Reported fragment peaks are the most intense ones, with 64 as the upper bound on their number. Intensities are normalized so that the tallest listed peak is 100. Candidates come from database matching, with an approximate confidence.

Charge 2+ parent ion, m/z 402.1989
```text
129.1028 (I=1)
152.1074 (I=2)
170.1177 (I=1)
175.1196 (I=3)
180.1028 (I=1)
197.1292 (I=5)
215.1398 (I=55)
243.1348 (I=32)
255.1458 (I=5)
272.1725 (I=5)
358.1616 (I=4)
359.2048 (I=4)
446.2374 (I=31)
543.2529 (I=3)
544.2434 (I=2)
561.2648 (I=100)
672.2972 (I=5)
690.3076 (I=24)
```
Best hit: LEDSSPR - 99%
Chemical formula: C32H54N10O14; Calculated mass: 802.3821 Da; Precursor mass error: +1.4 ppm; Bonds covered: 6 of 6; From protein: TBC1 domain family member 9 (TBC1D9, Q6ZT07); Protein's organism: Homo sapiens; Precursor neutral mass: 802.383 Da
Peaks accounted for: 175.1196 is y1 | 272.1725 is y2 | 359.2048 is y3 | 446.2374 is y4 | 561.2648 is y5 | 690.3076 is y6 | 243.1348 is b2 | 358.1616 is b3 | 255.1458 is y2-NH3 | 543.2529 is y5-H2O | 544.2434 is y5-NH3 | 672.2972 is y6-H2O | 215.1398 is a2

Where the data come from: Species of origin: Homo sapiens. The peptides result from digestion with trypsin. Tandem mass spectra were obtained by HCD.